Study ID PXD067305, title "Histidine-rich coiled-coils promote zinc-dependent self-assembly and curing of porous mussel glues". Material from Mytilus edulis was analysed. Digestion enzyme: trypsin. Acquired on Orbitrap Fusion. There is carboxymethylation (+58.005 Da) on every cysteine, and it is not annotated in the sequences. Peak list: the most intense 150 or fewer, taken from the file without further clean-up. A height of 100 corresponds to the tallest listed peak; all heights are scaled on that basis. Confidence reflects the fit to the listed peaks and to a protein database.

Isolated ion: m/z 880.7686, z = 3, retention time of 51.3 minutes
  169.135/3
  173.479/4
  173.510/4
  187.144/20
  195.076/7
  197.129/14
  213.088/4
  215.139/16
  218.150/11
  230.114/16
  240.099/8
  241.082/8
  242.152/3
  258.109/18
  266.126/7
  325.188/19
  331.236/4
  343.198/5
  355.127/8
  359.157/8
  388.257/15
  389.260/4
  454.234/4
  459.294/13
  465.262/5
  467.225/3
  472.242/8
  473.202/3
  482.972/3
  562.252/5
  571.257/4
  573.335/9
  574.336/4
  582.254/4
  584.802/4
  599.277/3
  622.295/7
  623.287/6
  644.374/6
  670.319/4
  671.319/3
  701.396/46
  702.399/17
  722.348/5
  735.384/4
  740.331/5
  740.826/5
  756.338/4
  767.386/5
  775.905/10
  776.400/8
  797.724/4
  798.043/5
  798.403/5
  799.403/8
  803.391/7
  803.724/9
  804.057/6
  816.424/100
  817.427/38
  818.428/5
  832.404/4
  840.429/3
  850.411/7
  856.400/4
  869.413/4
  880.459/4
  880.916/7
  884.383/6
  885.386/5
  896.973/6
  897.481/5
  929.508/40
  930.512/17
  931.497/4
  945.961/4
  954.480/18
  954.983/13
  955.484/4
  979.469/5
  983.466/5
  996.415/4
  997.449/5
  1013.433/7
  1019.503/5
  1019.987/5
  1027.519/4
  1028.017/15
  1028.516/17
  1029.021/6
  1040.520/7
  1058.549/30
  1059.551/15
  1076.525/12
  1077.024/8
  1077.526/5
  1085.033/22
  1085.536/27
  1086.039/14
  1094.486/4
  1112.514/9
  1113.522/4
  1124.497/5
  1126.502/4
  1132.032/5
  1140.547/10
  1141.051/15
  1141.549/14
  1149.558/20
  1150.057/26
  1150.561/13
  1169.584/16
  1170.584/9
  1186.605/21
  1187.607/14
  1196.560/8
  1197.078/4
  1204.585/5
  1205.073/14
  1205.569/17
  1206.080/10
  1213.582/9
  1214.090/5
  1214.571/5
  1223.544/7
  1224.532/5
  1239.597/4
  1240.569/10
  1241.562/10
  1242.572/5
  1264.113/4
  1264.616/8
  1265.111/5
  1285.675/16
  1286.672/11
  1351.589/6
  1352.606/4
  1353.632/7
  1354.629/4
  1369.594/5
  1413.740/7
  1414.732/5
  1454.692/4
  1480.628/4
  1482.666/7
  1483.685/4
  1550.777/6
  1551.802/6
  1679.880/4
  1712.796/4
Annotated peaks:
187.14 a2
197.13 b2-H2O
215.14 b2
218.15 y2
230.11 int(TQ)
240.10 int(QE-H2O)
242.15 int(AGL)
258.11 int(QE)
266.13 int(HQ)
325.19 b3-H2O
331.24 y3
343.20 b3
359.16 int(TQE)
388.26 y4
389.26 y4 13C
454.23 b4-H2O
459.29 y5
465.26 y10++
472.24 b4
473.20 int(TQEN)
573.34 y6
574.34 y6 13C
584.80 y12-H2O++
644.37 y7
701.40 y8
702.40 y8 13C
767.39 y15-NH3++
775.91 y15++
776.40 y15++ 13C
799.40 y9-NH3
816.42 y9
817.43 y9 13C
818.43 y9 13C2
840.43 y16++
856.40 b14++
896.97 y17++
897.48 y17++ 13C
929.51 y10
930.51 y10 13C
945.96 y18-NH3++
954.48 y18++
954.98 y18++ 13C
955.48 y18++ 13C2
1019.50 y19-NH3++
1028.02 y19++
1028.52 y19++ 13C
1029.02 y19++ 13C2
1058.55 y11
1059.55 y11 13C
1076.53 y20-NH3++
1077.02 y20-NH3++ 13C
1077.53 y20-NH3++ 13C2
1085.03 y20++
1085.54 y20++ 13C
1086.04 y20++ 13C2
1140.55 y21-H2O++
1141.05 y21-H2O++ 13C
1141.55 y21-H2O++ 13C2
1149.56 y21++
1150.06 y21++ 13C
1150.56 y21++ 13C2
1169.58 y12-NH3
1170.58 y12-NH3 13C
1186.61 y12
1187.61 y12 13C
1204.59 y22-H2O++
1205.07 y22-NH3++
1205.57 y22-NH3++ 13C
1206.08 y22-NH3++ 13C2
1213.58 y22++
1214.09 y22++ 13C
1264.11 y23++
1264.62 y23++ 13C
1265.11 y23++ 13C2
1285.68 y13
1286.67 y13 13C
1413.74 y14
1414.73 y14 13C
1454.69 b12
Possible peptides:
- LTQENFDLQ[Deamidated]HQVQELDGANAGLAK	95%
Theoretical neutral mass: 2639.2827 Da
Precursor mass error: +0.5 ppm
Intensity explained: 73%
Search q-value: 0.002
Taxon: Mytilus edulis
Observed mass: 2639.284 Da
Stretches of unproven order: A23-K24